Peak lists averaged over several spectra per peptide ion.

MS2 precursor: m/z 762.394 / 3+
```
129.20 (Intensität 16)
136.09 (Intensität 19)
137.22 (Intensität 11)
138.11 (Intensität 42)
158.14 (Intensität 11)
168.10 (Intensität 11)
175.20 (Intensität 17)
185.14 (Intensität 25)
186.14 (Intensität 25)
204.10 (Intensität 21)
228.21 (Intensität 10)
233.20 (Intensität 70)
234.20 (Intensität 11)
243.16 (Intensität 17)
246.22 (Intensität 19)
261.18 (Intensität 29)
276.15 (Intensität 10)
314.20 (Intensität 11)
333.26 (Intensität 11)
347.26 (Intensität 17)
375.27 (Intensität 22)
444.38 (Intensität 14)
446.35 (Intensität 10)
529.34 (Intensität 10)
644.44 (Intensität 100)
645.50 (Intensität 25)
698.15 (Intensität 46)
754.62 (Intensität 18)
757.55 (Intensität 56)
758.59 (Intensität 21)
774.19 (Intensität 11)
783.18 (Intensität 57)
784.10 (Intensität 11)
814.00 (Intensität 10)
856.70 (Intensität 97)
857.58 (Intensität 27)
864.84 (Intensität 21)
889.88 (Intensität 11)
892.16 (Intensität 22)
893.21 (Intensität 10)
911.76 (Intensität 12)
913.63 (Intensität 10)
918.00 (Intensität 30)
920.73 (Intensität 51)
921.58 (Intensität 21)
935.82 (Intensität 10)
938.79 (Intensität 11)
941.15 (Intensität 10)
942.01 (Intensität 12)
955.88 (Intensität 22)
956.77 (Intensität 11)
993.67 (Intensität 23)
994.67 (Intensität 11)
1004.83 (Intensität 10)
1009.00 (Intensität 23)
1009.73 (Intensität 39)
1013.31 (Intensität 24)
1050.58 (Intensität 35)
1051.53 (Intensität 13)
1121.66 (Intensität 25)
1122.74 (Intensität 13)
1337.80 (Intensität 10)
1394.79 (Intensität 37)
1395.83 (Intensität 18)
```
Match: FLNAGAFGIGTDAGHVLPAEATR, probability 0.99
Calculated mass: 2284.1600 Da | Residues the ladder does not order: F1-L2, A6-F7, T11-D12, H15-V16, P18-E20
Fragment annotation: y1 175.20 | y2 276.15 | y3 347.26 | y6 644.44 | y7 757.55 | y9 993.67 | y10 1050.58 | y11 1121.66 | y13 1337.80 | y14 1394.79 | y14++ 698.15 | y15++ 754.62 | y16++ 783.18 | y18++ 892.16 | y19++ 920.73 | y21++ 1013.31 | b2 261.18 | b3 375.27 | b4 446.35 | y1-NH3 158.14 | y5-H2O 529.34 | a2 233.20 | y17++ or y8 856.70 | y6 iso1 645.50 | y7 iso1 758.59 | y9 iso1 994.67 | y10 iso1 1051.53 | y11 iso1 1122.74 | y14 iso1 1395.83

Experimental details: The sample material stems from Zea mays. Fragment ions were generated by HCD. Expect fragment mass errors of up to 0.5 m/z.